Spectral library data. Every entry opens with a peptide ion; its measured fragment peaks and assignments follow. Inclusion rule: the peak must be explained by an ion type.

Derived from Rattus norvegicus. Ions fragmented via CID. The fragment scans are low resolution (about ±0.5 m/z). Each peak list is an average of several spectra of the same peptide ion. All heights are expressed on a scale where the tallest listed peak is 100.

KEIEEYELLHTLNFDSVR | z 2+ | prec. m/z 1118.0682
361.3 <20> <y3>
737.4 <21> <y6>
850.5 <23> <y7>
951.5 <51> <y8>
952.5 <25> <y8+i>
989.8 <19> <y16(2+)>
1034.5 <22> <b8>
1035.5 <13> <b8+i>
1045.3 <15> <y17-H2O(2+)>
1054.4 <15> <y17(2+)>
1070.5 <26> <y9-H2O>
1088.5 <100> <y9>
1089.6 <55> <y9+i>
1147.5 <25> <b9>
1148.6 <12> <b9+i>
1201.6 <37> <y10>
1202.6 <22> <y10+i>
1284.7 <34> <b10>
1285.6 <22> <b10+i>
1314.8 <24> <y11>
1315.7 <17> <y11+i>
1385.6 <13> <b11>
1443.8 <12> <y12>
1498.7 <13> <b12>
1606.8 <15> <y13>
1607.7 <12> <y13+i>
1875.0 <23> <b15>
1876.1 <23> <b15+i>
Chance of being right: 99%

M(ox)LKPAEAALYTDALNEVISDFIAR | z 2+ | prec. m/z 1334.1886
506.4 <73> <y4>
708.5 <52> <y6>
821.6 <38> <y7>
920.6 <39> <y8>
1163.6 <63> <y10>
1164.6 <37> <y10+i>
1204.2 <68> <y22(2+)>
1276.7 <53> <y11>
1320.7 <57> <b12>
1462.6 <68> <y13>
1463.7 <40> <y13+i>
1563.8 <100> <y14>
1564.8 <75> <y14+i>
1726.9 <96> <y15>
1727.9 <83> <y15+i>
1840.1 <47> <y16>
1841.1 <43> <y16+i>
1911.0 <58> <y17>
1982.1 <44> <y18>
1983.2 <37> <y18+i>
Chance of being right: 99%

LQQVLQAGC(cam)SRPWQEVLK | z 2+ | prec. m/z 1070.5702
836.6 <19> <y14(2+)>
886.1 <20> <y15(2+)>
891.6 <26> <b15(2+)>
899.5 <55> <y7>
940.9 <28> <b16(2+) or y16-H2O(2+)>
950.0 <24> <y16(2+)>
997.8 <33> <b17(2+)>
1055.6 <17> <y8>
1142.7 <17> <y9>
1241.6 <100> <b11>
1242.7 <25> <b11+i>
1284.7 <18> <y10-H2O>
1302.7 <25> <y10>
1359.7 <82> <y11>
1360.8 <21> <y11+i>
1430.7 <67> <y12>
1431.7 <23> <y12+i>
1524.8 <26> <b13>
1525.8 <20> <b13+i>
1541.8 <23> <y13-NH3>
1558.7 <33> <y13>
1652.8 <20> <b14>
1671.9 <35> <y14>
1781.9 <33> <b15>
1880.9 <30> <b16>
Chance of being right: 99%